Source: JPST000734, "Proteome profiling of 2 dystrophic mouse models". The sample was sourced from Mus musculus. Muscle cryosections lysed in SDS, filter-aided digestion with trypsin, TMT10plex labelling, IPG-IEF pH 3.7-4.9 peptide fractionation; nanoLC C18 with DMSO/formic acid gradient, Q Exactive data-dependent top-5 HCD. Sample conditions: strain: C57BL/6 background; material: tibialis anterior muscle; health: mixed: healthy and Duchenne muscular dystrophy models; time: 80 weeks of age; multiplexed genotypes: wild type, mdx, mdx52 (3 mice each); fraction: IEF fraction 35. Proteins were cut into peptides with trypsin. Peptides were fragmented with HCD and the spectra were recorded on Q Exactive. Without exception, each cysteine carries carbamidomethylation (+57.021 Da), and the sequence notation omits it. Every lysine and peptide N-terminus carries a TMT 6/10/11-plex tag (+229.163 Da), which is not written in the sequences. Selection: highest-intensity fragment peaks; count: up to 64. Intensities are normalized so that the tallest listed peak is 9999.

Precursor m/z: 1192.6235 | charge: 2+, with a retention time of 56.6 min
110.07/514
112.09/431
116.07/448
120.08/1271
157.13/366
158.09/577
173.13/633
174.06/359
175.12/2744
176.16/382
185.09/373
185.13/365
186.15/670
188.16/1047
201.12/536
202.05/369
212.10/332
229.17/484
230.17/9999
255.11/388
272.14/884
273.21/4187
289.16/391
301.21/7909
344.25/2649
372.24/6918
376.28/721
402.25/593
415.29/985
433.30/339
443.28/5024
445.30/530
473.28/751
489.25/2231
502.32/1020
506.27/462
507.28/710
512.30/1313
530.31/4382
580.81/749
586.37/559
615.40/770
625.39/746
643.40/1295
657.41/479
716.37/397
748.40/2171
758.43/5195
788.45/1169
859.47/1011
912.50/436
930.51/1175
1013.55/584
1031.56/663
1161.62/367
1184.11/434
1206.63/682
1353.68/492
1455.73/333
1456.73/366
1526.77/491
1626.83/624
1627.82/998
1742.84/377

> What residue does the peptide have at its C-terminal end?
Arginine, symbol R.

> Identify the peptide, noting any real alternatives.
- AAASLDTATFSTTEMALALNR [near certain]

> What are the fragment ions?
112.09  imm(R-NH3)
120.08  imm(F)
157.13  int(AL-CO)
158.09  y1-NH3
173.13  int(SL-CO)
175.12  y1
185.13  int(AL)
201.12  int(SL)
230.17  tag ion
272.14  y2-NH3
273.21  a1
289.16  y2
301.21  b1
344.25  a2
372.24  b2
402.25  y3
415.29  a3
443.28  b3
473.28  y4
502.32  a4
512.30  b4-H2O
530.31  b4
586.37  y5
615.40  a5
625.39  b5-H2O
643.40  b5
657.41  y6
758.43  b6
788.45  y7
859.47  b7
912.50  b8-H2O
930.51  b8
1013.55  b9-H2O
1031.56  b9
1184.11  precursor-NH3++
1206.63  y11
1353.68  y12
1626.83  y15
1627.82  y15 13C

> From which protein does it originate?
Ryanodine receptor 1 (Ryr1, E9PZQ0), residues 2533 to 2553.

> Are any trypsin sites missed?
No missed sites.

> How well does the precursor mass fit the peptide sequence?
The calculated m/z equals 1192.6201; accordingly, the error equals +2.9 ppm.